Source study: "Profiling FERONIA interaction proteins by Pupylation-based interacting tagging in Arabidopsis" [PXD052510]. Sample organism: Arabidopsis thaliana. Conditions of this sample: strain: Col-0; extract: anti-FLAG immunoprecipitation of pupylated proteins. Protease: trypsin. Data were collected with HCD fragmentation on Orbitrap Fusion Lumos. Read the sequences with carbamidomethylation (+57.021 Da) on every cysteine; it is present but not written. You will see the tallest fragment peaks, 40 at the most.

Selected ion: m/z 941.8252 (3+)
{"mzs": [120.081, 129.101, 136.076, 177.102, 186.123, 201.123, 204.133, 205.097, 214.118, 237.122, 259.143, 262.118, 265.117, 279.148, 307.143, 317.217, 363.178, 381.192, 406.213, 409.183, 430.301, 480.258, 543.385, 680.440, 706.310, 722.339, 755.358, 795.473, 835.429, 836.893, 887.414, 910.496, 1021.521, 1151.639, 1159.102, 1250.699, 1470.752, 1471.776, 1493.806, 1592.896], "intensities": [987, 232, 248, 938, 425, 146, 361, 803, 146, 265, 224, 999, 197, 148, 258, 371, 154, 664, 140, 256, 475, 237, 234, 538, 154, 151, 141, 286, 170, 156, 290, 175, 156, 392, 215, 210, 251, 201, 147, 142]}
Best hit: GFGFVTYADSSVVDKVIQDN[Deamidated]HIIIGK (0.99)
Molecular formula: C129H199N31O40; Calculated monoisotopic mass: 2822.4491 Da; Precursor error: +1.7 ppm; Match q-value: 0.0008; Precursor neutral mass: 2822.454 Da
Matched peaks: 120.08: imm. F | 129.10: y1-H2O | 136.08: imm. Y | 177.10: a2 | 186.12: y2-H2O | 201.12: int VT | 204.13: y2 | 205.10: b2 | 237.12: int TY-CO | 262.12: b3 | 265.12: int TY | 317.22: y3 | 381.19: a4 | 409.18: b4 | 430.30: y4 | 543.39: y5 | 680.44: y6 | 795.47: y7 | 910.50: y8 | 1021.52: y9-NH3 | 1151.64: y10 | 1250.70: y11 | 1592.90: y14